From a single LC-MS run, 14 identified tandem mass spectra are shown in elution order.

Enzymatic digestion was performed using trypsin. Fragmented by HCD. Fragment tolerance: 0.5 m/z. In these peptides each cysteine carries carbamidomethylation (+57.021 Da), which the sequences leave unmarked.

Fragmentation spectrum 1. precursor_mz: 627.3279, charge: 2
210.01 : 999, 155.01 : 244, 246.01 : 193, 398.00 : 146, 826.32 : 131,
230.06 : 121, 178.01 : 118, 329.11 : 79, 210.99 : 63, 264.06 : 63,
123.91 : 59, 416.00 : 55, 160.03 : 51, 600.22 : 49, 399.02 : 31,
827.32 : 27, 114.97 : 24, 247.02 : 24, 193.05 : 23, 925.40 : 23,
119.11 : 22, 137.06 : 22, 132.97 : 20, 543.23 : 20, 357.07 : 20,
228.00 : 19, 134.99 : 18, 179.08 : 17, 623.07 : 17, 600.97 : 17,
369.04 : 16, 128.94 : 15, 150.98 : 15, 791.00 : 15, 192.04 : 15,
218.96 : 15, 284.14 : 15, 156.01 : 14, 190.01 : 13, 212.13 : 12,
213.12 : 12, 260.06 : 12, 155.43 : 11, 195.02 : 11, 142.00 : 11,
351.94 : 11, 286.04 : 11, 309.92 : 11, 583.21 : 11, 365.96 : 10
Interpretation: TQVVPEGPGGQGK (prob. 90%)
Monoisotopic mass: 1252.6412 Da | Share of listed intensity explained: 15% | Observed mass: 1252.641 Da
Peaks accounted for: 230.06 [b(2)], 329.11 [b(3)], 543.23 [y(6)], 600.22 [y(7)], 826.32 [y(9)], 827.32 [y(9) M+1], 925.40 [y(10)]

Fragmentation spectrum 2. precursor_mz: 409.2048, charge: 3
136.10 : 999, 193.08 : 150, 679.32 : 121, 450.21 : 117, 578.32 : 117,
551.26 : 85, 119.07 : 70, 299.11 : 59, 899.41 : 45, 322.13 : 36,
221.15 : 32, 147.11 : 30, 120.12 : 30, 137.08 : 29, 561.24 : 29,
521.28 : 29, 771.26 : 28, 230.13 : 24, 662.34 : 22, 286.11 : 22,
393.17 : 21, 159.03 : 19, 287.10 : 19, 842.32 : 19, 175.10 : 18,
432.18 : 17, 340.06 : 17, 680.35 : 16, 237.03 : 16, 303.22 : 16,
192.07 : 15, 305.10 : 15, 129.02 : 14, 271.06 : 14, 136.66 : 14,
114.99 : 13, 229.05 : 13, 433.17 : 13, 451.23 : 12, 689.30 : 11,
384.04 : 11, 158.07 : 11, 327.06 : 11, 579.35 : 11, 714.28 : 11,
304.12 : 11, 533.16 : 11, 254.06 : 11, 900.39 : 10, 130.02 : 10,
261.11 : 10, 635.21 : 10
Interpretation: YYGYTGAFRK (prob. 99%)
Monoisotopic mass: 1224.5928 Da | Share of listed intensity explained: 71% | Observed mass: 1224.593 Da
Peaks accounted for: 136.10 [immonium Y], 147.11 [y(1)], 193.08 [b(3)²⁺ or y(5)³⁺], 286.11 [y(2)-NH3], 299.11 [a(2)], 450.21 [y(3)], 451.23 [y(3) M+1], 521.28 [y(4)], 561.24 [y(5)-NH3], 578.32 [y(5)], 579.35 [y(5) M+1], 662.34 [y(6)-NH3], 679.32 [y(6)], 680.35 [y(6) M+1], 899.41 [y(8)], 900.39 [y(8) M+1]

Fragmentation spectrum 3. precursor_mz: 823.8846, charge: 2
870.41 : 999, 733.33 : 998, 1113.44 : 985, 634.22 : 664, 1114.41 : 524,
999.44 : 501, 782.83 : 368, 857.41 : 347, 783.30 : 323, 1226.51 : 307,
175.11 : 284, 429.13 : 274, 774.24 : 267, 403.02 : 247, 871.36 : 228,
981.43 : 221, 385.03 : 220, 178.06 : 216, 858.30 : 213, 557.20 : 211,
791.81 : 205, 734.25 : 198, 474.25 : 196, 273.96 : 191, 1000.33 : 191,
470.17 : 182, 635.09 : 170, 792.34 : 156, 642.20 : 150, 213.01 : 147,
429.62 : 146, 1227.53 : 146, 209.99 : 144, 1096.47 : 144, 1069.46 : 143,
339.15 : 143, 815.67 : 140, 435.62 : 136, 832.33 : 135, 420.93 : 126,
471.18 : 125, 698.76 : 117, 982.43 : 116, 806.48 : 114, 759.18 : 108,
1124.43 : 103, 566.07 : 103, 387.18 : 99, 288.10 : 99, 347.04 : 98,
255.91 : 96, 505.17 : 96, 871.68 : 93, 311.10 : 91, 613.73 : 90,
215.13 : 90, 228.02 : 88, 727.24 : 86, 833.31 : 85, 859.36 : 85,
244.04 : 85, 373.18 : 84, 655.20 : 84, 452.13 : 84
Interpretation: EGSM[Oxidation]LNEHVCSVIR (prob. 99%)
Monoisotopic mass: 1645.7552 Da | Share of listed intensity explained: 57% | Observed mass: 1645.755 Da
Peaks accounted for: 175.11 [y(1)], 273.96 [b(3)], 288.10 [y(2)], 387.18 [y(3)], 403.02 [b(4)-H2O], 420.93 [b(4)], 474.25 [y(4)], 557.20 [y(9)²⁺], 613.73 [y(10)²⁺], 634.22 [y(5)], 635.09 [y(5) M+1], 733.33 [y(6)], 734.25 [y(6) M+1], 759.18 [b(7)-H2O or y(13)²⁺], 870.41 [y(7)], 871.36 [y(7) M+1], 981.43 [y(8)-H2O], 999.44 [y(8)], 1000.33 [y(8) M+1], 1096.47 [y(9)-NH3], 1113.44 [y(9)], 1114.41 [y(9) M+1], 1226.51 [y(10)], 1227.53 [y(10) M+1]

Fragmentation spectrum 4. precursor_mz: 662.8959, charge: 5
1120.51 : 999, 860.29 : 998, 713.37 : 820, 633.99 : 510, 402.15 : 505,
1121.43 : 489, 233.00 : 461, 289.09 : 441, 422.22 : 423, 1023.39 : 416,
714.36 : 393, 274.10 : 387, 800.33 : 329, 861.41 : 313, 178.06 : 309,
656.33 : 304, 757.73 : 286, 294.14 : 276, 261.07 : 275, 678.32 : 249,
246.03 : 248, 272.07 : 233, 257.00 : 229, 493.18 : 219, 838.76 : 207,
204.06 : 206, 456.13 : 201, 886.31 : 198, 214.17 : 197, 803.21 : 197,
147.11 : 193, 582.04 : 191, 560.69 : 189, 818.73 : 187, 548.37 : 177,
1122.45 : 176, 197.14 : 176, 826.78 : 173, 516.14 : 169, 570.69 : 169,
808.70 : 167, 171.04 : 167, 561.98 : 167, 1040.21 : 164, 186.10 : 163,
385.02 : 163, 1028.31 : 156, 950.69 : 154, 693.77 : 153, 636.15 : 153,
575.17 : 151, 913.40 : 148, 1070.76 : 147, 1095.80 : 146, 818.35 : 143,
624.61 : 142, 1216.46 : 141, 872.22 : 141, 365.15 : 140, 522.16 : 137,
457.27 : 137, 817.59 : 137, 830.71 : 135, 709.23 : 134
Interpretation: LCQLCAGKGTDKCACSNHEPYFGYAGAFK (prob. 99%)
Monoisotopic mass: 3309.4464 Da | Share of listed intensity explained: 47% | Observed mass: 3309.443 Da
Peaks accounted for: 147.11 [y(1)], 246.03 [a(2)], 274.10 [b(2)], 294.14 [y(2)], 365.15 [y(3)], 402.15 [b(3)], 422.22 [y(4)], 493.18 [y(5)], 522.16 [b(14)³⁺], 656.33 [y(6)], 693.77 [y(12)²⁺], 713.37 [y(7)], 714.36 [y(7) M+1], 803.21 [b(7)], 860.29 [y(8)], 861.41 [y(8) M+1], 913.40 [b(8)-H2O], 1023.39 [y(9)], 1095.80 [b(19)²⁺], 1120.51 [y(10)], 1121.43 [y(10) M+1]

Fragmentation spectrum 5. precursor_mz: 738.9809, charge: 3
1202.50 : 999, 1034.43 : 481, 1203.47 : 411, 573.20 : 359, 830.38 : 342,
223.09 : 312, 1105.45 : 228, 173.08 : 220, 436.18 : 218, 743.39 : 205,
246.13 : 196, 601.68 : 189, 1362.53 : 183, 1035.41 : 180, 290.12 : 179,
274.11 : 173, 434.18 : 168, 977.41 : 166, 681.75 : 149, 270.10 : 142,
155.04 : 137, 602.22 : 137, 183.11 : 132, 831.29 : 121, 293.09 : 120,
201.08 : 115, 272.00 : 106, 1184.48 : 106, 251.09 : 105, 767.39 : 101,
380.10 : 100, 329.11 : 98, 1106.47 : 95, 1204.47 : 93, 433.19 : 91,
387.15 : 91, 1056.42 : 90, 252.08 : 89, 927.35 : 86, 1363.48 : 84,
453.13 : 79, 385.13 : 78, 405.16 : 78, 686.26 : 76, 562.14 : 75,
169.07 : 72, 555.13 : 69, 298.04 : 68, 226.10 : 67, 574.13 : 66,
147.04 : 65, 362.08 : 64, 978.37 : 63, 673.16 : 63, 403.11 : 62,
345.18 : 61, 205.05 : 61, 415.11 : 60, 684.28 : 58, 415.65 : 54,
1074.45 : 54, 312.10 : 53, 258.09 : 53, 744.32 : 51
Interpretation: EASYECLCPAGFSGLHCEK (prob. 99%)
Monoisotopic mass: 2213.9180 Da | Share of listed intensity explained: 65% | Observed mass: 2213.921 Da
Peaks accounted for: 147.04 [y(1)], 173.08 [a(2)], 183.11 [b(2)-H2O], 201.08 [b(2)], 226.10 [b(4)²⁺], 258.09 [y(2)-H2O], 270.10 [b(3)-H2O], 415.65 [y(7)²⁺], 433.19 [b(4)-H2O], 436.18 [y(3)], 555.13 [y(4)-H2O], 562.14 [b(5)-H2O], 573.20 [y(4)], 574.13 [y(4) M+1], 601.68 [y(11)²⁺], 681.75 [y(12)²⁺], 684.28 [b(12)-H2O²⁺], 686.26 [y(5)], 743.39 [y(6)], 744.32 [y(6) M+1], 830.38 [y(7)], 831.29 [y(7) M+1], 977.41 [y(8)], 978.37 [y(8) M+1], 1034.43 [y(9)], 1035.41 [y(9) M+1], 1105.45 [y(10)], 1106.47 [y(10) M+1], 1184.48 [y(11)-H2O], 1202.50 [y(11)], 1203.47 [y(11) M+1], 1362.53 [y(12)], 1363.48 [y(12) M+1]

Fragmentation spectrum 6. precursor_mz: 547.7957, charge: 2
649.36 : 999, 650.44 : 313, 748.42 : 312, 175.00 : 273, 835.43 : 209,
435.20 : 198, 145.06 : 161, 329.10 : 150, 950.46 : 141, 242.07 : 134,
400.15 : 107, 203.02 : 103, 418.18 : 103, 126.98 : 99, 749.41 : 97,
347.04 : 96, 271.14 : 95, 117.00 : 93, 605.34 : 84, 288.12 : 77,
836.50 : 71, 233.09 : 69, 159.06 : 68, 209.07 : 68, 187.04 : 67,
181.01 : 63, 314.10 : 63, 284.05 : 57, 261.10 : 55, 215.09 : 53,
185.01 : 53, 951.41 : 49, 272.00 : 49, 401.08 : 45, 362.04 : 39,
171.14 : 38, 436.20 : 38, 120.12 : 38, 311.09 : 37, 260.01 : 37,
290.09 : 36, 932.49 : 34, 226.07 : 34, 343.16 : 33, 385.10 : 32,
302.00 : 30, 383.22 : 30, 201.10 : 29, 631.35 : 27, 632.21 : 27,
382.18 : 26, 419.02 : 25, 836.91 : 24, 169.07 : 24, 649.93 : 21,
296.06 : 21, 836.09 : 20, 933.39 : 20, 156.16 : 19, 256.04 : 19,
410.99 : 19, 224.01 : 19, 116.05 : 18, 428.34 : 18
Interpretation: GSDSVTIFLR (prob. 99%)
Monoisotopic mass: 1093.5768 Da | Share of listed intensity explained: 61% | Observed mass: 1093.577 Da
Peaks accounted for: 117.00 [a(2)], 120.12 [immonium F], 126.98 [b(2)-H2O], 145.06 [b(2)], 175.00 [y(1)], 242.07 [b(3)-H2O], 260.01 [b(3)], 271.14 [y(2)-NH3], 288.12 [y(2)], 329.10 [b(4)-H2O], 347.04 [b(4)], 435.20 [y(3)], 436.20 [y(3) M+1], 631.35 [y(5)-H2O], 649.36 [y(5)], 748.42 [y(6)], 749.41 [y(6) M+1], 835.43 [y(7)], 932.49 [y(8)-H2O], 950.46 [y(8)], 951.41 [y(8) M+1]

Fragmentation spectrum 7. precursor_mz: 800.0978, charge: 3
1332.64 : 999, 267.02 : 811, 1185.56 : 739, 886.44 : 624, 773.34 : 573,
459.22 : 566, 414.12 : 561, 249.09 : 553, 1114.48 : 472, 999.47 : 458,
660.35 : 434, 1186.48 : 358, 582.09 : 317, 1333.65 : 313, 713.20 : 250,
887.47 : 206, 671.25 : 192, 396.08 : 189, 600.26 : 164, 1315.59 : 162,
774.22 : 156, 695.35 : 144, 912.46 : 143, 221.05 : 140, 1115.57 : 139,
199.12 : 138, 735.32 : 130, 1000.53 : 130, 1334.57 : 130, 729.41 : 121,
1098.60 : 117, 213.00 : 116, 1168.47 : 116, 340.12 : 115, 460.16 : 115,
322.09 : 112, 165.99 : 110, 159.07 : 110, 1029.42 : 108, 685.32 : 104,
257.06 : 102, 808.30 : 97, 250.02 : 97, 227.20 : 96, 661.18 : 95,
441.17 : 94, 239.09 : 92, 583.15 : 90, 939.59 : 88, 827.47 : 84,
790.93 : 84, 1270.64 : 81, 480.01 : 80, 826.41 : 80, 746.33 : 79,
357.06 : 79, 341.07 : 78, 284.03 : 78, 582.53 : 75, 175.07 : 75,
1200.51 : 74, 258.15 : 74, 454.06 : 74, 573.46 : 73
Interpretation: LLNNKYPDAVATWLKPDPSQK (prob. 99%)
Monoisotopic mass: 2397.2692 Da | Share of listed intensity explained: 19% | Observed mass: 2397.272 Da
Peaks accounted for: 159.07 [immonium W], 199.12 [a(2)], 227.20 [b(2)], 257.06 [y(2)-H2O], 441.17 [y(4)-H2O], 459.22 [y(4)], 460.16 [y(4) M+1], 480.01 [b(8)²⁺], 600.26 [y(10)²⁺ or b(11)²⁺], 671.25 [y(6)], 685.32 [y(12)²⁺], 729.41 [b(6)-NH3], 746.33 [b(6)], 826.41 [b(7)-NH3], 912.46 [y(8)], 1029.42 [b(9) or y(18)²⁺], 1098.60 [y(9)], 1270.64 [y(11)]

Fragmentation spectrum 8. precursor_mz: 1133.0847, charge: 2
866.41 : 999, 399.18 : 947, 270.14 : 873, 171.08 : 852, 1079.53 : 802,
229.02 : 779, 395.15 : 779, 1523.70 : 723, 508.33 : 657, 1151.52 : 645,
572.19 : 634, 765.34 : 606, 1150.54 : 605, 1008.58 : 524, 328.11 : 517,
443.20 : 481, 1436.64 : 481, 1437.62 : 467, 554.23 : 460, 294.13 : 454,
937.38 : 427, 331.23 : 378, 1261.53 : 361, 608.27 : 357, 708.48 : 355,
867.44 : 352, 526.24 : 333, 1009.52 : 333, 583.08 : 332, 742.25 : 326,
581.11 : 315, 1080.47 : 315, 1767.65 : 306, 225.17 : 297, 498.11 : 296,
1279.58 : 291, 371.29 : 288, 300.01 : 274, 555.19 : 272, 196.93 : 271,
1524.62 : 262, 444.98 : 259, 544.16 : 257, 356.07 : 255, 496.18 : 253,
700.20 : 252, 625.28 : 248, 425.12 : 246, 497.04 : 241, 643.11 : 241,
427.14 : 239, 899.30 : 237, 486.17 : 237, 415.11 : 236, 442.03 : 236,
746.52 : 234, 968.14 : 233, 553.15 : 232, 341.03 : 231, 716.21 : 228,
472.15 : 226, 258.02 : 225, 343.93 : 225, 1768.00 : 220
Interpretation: AVVEVDESGTQAAAATGTVITFK (prob. 99%)
Monoisotopic mass: 2264.1536 Da | Share of listed intensity explained: 51% | Observed mass: 2264.155 Da
Peaks accounted for: 171.08 [b(2)], 270.14 [b(3)], 294.13 [y(2)], 371.29 [a(4)], 395.15 [y(3)], 399.18 [b(4)], 498.11 [b(5)], 508.33 [y(4)], 708.48 [y(6)], 742.25 [b(7)], 765.34 [y(7)], 866.41 [y(8)], 867.44 [y(8) M+1], 937.38 [y(9)], 1008.58 [y(10)], 1009.52 [y(10) M+1], 1079.53 [y(11)], 1080.47 [y(11) M+1], 1150.54 [y(12)], 1436.64 [y(15)], 1437.62 [y(15) M+1], 1523.70 [y(16)], 1524.62 [y(16) M+1], 1767.65 [y(18)]

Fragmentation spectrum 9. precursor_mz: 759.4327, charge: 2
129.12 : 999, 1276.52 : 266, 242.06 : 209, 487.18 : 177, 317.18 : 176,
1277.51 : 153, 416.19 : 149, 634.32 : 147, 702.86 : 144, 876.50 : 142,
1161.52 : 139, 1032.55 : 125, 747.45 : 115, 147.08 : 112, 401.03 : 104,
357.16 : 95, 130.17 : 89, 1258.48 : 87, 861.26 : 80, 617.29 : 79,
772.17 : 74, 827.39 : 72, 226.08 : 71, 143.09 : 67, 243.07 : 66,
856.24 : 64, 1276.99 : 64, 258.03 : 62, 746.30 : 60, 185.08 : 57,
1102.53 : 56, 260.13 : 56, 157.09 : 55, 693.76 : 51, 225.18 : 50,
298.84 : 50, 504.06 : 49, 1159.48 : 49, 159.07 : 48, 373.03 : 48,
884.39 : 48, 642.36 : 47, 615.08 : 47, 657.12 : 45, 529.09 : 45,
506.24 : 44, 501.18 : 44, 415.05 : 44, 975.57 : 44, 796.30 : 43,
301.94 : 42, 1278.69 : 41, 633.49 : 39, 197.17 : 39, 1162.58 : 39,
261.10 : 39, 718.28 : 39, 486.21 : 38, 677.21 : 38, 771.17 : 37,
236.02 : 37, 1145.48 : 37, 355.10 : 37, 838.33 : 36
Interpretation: LKDEGVELFAVGIK (prob. 99%)
Monoisotopic mass: 1516.8501 Da | Share of listed intensity explained: 62% | Observed mass: 1516.851 Da
Peaks accounted for: 129.12 [y(1)-H2O], 147.08 [y(1)], 225.18 [b(2)-NH3], 242.06 [b(2)], 260.13 [y(2)], 317.18 [y(3)], 357.16 [b(3)], 416.19 [y(4)], 486.21 [b(4)], 487.18 [y(5)], 617.29 [y(6)-NH3], 634.32 [y(6)], 642.36 [b(6)], 702.86 [y(13)²⁺], 747.45 [y(7)], 876.50 [y(8)], 884.39 [b(8)], 975.57 [y(9)], 1032.55 [y(10)], 1102.53 [b(10)], 1161.52 [y(11)], 1162.58 [y(11) M+1], 1258.48 [b(12)], 1276.52 [y(12)]

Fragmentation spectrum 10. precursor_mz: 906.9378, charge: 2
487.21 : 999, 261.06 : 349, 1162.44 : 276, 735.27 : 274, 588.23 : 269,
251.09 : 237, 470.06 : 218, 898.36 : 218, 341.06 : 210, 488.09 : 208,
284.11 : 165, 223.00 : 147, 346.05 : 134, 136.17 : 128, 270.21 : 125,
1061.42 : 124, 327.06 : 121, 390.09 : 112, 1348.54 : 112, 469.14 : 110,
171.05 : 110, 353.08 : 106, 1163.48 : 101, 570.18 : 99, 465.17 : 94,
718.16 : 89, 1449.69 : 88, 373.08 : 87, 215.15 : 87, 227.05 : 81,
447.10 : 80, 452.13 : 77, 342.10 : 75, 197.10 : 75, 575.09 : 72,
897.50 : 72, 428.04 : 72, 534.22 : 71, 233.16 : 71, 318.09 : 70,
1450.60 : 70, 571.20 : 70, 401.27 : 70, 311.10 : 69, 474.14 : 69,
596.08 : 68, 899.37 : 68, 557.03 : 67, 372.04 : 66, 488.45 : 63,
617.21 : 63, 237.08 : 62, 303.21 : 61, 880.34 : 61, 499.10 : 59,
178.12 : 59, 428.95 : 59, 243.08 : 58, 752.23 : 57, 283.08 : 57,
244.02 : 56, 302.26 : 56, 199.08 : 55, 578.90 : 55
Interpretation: YSITSVTYYFTPENK (prob. 99%)
Monoisotopic mass: 1811.8618 Da | Share of listed intensity explained: 64% | Observed mass: 1811.861 Da
Peaks accounted for: 223.00 [a(2)], 233.16 [b(2)-H2O], 243.08 [y(2)-H2O], 251.09 [b(2)], 261.06 [y(2)], 346.05 [b(3)-H2O], 372.04 [y(3)-H2O], 373.08 [y(3)-NH3], 390.09 [y(3)], 447.10 [b(4)-H2O], 465.17 [b(4)], 469.14 [y(4)-H2O], 470.06 [y(4)-NH3], 487.21 [y(4)], 488.09 [y(4) M+1], 534.22 [b(5)-H2O], 570.18 [y(5)-H2O], 588.23 [y(5)], 735.27 [y(6)], 752.23 [b(7)], 880.34 [y(7)-H2O], 897.50 [b(8)-H2O], 898.36 [y(7)], 899.37 [y(7) M+1], 1061.42 [y(8)], 1162.44 [y(9)], 1163.48 [y(9) M+1], 1348.54 [y(11)], 1449.69 [y(12)], 1450.60 [y(12) M+1]

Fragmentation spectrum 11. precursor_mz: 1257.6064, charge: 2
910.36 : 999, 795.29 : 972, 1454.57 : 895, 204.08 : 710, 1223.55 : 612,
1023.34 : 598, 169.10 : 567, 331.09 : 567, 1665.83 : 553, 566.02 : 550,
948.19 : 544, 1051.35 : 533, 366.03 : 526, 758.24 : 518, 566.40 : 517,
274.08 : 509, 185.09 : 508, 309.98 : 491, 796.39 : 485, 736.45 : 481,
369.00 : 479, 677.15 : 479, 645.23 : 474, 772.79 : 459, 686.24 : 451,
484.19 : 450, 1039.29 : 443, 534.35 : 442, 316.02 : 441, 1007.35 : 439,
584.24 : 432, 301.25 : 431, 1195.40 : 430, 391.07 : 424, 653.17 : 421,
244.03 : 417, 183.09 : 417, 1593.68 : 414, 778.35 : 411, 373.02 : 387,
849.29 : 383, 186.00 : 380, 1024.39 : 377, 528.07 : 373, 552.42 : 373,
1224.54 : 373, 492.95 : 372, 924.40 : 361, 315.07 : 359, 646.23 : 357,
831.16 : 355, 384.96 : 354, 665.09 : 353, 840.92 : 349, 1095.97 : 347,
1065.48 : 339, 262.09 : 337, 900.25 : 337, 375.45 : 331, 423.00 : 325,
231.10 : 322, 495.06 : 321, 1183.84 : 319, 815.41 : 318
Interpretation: IWEGEAYLVTEEALDTQAGQYK (prob. 90%)
Monoisotopic mass: 2513.1962 Da | Share of listed intensity explained: 24% | Observed mass: 2513.198 Da
Peaks accounted for: 309.98 [y(2)], 495.06 [y(4)], 566.02 [y(5)], 686.24 [b(6)], 795.29 [y(7)], 796.39 [y(7) M+1], 849.29 [b(7)], 910.36 [y(8)], 1023.34 [y(9)], 1024.39 [y(9) M+1], 1223.55 [y(11)], 1224.54 [y(11) M+1], 1665.83 [y(15)]

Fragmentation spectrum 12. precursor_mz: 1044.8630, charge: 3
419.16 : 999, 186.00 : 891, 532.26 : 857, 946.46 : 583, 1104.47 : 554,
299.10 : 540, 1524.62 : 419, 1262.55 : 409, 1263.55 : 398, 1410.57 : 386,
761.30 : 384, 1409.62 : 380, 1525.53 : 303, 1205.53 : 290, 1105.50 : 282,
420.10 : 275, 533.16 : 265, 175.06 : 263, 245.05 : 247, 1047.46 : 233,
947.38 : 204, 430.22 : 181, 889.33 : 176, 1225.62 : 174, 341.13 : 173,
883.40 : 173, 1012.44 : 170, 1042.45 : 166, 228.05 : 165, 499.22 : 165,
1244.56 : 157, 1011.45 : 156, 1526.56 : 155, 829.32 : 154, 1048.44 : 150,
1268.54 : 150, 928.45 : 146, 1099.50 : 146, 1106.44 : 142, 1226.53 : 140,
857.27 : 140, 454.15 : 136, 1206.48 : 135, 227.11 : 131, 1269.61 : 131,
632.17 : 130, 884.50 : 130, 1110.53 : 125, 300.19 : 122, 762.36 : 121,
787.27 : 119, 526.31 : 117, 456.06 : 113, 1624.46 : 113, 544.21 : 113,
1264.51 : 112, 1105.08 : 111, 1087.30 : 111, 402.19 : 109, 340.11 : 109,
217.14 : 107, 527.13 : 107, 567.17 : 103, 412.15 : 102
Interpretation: ANLLSPFGKNPELQVDFGTGTGQGGDIPFR (prob. 99%)
Monoisotopic mass: 3131.5676 Da | Share of listed intensity explained: 69% | Observed mass: 3131.567 Da
Peaks accounted for: 175.06 [y(1)], 186.00 [b(2)], 299.10 [b(3)], 402.19 [y(3)-NH3], 412.15 [b(4)], 419.16 [y(3)], 420.10 [y(3) M+1], 499.22 [b(5)], 532.26 [y(4)], 533.16 [y(4) M+1], 761.30 [y(7)], 762.36 [y(7) M+1], 889.33 [y(8)], 928.45 [b(9)], 946.46 [y(9)], 947.38 [y(9) M+1], 1042.45 [b(10)], 1047.46 [y(10)], 1048.44 [y(10) M+1], 1104.47 [y(11)], 1205.53 [y(12)], 1206.48 [y(12) M+1], 1244.56 [y(13)-H2O], 1262.55 [y(13)], 1263.55 [y(13) M+1], 1268.54 [b(12)], 1269.61 [b(12) M+1], 1409.62 [y(14)], 1410.57 [y(14) M+1], 1524.62 [y(15)], 1525.53 [y(15) M+1]

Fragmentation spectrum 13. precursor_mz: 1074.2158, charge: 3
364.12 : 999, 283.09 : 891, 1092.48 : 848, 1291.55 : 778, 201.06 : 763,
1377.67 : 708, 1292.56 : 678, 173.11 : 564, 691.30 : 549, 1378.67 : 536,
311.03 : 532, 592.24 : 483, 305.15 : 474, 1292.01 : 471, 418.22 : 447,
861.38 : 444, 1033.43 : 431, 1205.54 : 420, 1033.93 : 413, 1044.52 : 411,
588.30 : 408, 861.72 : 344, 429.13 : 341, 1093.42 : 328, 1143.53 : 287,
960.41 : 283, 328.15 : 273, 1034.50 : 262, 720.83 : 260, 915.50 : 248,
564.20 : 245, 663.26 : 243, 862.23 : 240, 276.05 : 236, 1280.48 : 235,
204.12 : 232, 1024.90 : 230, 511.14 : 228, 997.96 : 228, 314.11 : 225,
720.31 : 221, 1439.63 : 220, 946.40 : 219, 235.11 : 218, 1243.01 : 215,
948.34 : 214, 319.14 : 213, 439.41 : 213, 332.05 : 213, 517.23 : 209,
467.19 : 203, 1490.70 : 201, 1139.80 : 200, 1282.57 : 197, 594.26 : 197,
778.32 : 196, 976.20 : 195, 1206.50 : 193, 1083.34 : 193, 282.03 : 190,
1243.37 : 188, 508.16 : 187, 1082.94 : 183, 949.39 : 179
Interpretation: SIYFQPPSFYVSAQDLPHVENGGVAVLTGK (prob. 99%)
Monoisotopic mass: 3219.6241 Da | Share of listed intensity explained: 39% | Observed mass: 3219.626 Da
Peaks accounted for: 173.11 [a(2)], 201.06 [b(2)], 204.12 [y(2)], 305.15 [y(3)], 364.12 [b(3)], 418.22 [y(4)], 511.14 [b(4)], 517.23 [y(5)], 588.30 [y(6)], 861.38 [y(25)³⁺], 915.50 [y(10)], 946.40 [y(19)²⁺], 1044.52 [y(11)], 1143.53 [y(12)], 1243.01 [y(24)²⁺], 1282.57 [y(25)-H2O²⁺], 1291.55 [y(25)²⁺], 1377.67 [y(14)], 1378.67 [y(14) M+1], 1490.70 [y(15)]

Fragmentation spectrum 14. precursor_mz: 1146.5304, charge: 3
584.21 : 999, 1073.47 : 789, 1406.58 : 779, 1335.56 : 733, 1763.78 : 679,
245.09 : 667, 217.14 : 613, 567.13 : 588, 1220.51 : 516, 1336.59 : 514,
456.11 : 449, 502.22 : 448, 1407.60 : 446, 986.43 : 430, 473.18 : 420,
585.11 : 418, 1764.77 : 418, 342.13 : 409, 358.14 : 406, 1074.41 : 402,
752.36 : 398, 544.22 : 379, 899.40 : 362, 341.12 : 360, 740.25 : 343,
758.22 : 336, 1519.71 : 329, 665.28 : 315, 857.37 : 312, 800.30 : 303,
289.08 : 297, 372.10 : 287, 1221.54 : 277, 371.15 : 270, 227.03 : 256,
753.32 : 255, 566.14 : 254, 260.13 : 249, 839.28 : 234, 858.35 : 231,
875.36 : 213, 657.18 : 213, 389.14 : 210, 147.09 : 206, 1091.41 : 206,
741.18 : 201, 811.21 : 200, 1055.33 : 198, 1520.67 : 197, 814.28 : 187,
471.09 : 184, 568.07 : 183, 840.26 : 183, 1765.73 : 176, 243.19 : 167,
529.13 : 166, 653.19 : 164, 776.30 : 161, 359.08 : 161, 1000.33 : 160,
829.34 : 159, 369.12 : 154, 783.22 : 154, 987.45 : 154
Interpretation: EGSLCQTVSEPEDNQPFLADFSSFSYLELK (prob. 99%)
Monoisotopic mass: 3436.5657 Da | Share of listed intensity explained: 51% | Observed mass: 3436.569 Da
Peaks accounted for: 147.09 [y(1)], 243.19 [y(2)-NH3], 260.13 [y(2)], 369.12 [b(4)-H2O], 371.15 [y(3)-H2O], 372.10 [y(3)-NH3], 389.14 [y(3)], 502.22 [y(4)], 529.13 [b(5)-H2O], 657.18 [b(6)-H2O], 665.28 [y(5)], 752.36 [y(6)], 758.22 [b(7)-H2O], 776.30 [b(7)], 875.36 [b(8)], 899.40 [y(7)], 986.43 [y(8)], 987.45 [y(8) M+1], 1073.47 [y(9)], 1074.41 [y(9) M+1], 1091.41 [b(10)], 1220.51 [y(10)], 1221.54 [y(10) M+1], 1335.56 [y(11)], 1336.59 [y(11) M+1], 1406.58 [y(12)], 1407.60 [y(12) M+1], 1519.71 [y(13)], 1520.67 [y(13) M+1], 1763.78 [y(15)], 1764.77 [y(15) M+1]